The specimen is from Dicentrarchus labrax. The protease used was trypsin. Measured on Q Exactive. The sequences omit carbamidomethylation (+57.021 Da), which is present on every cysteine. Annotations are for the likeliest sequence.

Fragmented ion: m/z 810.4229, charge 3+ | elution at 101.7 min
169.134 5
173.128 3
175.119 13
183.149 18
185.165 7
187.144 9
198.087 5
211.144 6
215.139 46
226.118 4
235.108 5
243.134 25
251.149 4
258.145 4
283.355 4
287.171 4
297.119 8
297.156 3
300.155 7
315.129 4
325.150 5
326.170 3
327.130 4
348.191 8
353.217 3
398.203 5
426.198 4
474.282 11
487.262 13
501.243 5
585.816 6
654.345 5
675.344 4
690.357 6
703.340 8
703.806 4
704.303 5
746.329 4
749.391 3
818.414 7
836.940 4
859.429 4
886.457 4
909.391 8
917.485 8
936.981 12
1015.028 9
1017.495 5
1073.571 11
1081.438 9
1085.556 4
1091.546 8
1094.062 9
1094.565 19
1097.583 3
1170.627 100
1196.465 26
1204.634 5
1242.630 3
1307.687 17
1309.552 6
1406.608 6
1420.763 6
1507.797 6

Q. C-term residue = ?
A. R (arginine).

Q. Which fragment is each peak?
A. 175.119 [y1] | 215.139 [a2] | 243.134 [b2] | 251.149 [int LH] | 258.145 [int TGV] | 300.155 [b3] | 353.217 [int PGVV] | 474.282 [y3] | 501.243 [int YSLH] | 585.816 [y10 2+] | 654.345 [y11 2+] | 690.357 [y5] | 818.414 [y6] | 886.457 [y15 2+] | 917.485 [y7] | 936.981 [y16 2+] | 1015.028 [y18 2+] | 1073.571 [y9] | 1085.556 [y20-NH3 2+] | 1094.062 [y20 2+] | 1094.565 [y20 2+ M+1] | 1170.627 [y10] | 1307.687 [y11] | 1420.763 [y12] | 1507.797 [y13]

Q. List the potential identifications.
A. LEGTGVTTYSLHPGVVQTDLWR
Conf.: 0.99

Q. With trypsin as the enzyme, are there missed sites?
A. None were missed.